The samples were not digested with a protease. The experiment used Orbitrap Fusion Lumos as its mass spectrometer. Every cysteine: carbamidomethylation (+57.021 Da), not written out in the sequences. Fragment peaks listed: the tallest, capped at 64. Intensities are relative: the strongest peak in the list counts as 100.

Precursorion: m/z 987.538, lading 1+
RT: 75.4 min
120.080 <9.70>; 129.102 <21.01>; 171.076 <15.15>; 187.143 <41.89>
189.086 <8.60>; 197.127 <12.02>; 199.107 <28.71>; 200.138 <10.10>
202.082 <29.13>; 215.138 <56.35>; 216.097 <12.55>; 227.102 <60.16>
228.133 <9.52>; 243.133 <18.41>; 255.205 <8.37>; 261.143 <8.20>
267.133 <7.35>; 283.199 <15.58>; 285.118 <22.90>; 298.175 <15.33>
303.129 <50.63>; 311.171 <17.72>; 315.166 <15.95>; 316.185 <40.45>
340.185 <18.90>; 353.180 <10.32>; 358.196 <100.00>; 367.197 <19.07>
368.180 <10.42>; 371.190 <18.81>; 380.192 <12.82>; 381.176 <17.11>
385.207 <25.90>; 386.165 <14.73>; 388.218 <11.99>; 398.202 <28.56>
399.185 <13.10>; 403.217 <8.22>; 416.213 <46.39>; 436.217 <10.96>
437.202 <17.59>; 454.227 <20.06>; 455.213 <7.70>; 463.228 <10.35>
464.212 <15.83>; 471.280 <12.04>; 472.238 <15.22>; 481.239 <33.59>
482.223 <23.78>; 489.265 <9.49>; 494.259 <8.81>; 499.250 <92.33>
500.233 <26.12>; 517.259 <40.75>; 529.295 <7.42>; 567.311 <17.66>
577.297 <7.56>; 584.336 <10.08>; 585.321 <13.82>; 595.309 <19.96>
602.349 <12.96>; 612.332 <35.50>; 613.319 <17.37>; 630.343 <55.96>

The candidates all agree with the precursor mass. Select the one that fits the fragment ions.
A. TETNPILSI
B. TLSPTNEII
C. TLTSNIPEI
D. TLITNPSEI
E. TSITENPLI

Answer: C

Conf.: 99%
Matched peaks: 358.196 (y_3), 499.250 (b_5-H2O), 227.102 (int. PE), 215.138 (b_2), 630.343 (b_6), 303.129 (int. TSN), 416.213 (int. LTSN), 187.143 (a_2), 517.259 (b_5), 316.185 (b_3), 612.332 (b_6-H2O), 202.082 (int. SN), 199.107 (int. PE-CO), 500.233 (b_5-NH3), 385.207 (b_4-H2O), 285.118 (int. TSN-H2O), 454.227 (int. NIPE), 340.185 (y_3-H2O), 243.133 (y_2-H2O), 567.311 (y_5-H2O), 613.319 (b_6-NH3), 315.166 (int. SNI), 171.076 (int. TS-H2O), 585.321 (y_5), 602.349 (a_6), 471.280 (y_4), 200.138 (int. NI-CO), 228.133 (int. NI), 489.265 (a_5), 189.086 (int. TS), 403.217 (b_4), 261.143 (y_2)